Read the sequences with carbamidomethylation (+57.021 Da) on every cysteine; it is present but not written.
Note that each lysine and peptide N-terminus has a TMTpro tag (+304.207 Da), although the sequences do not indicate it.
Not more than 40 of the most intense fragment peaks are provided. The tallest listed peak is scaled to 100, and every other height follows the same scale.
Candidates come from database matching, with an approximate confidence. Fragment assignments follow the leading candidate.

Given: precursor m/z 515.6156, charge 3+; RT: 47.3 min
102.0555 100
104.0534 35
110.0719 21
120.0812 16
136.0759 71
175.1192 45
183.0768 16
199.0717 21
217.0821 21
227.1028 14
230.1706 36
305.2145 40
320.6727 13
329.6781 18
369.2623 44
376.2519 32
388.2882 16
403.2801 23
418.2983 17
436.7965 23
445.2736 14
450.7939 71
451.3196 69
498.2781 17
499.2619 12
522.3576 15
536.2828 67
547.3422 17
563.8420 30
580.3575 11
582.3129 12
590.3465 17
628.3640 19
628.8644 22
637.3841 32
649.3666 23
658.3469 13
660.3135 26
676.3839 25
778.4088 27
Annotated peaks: y1 at 175.1192, y5 at 582.3129, b1 at 418.2983, b3 at 590.3465, immonium E at 102.0555, immonium M at 104.0534, immonium H at 110.0719, whole tag at 305.2145
What it could be: {"LDGMELAQHAR": 0.50}
Measured neutral mass: 1543.825 Da

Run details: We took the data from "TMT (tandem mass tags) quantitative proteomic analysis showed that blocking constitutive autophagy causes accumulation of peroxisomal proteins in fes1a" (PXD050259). Sample origin: Arabidopsis thaliana. Enzyme used for proteolysis: trypsin. Recorded with HCD fragmentation (instrument: Q Exactive HF).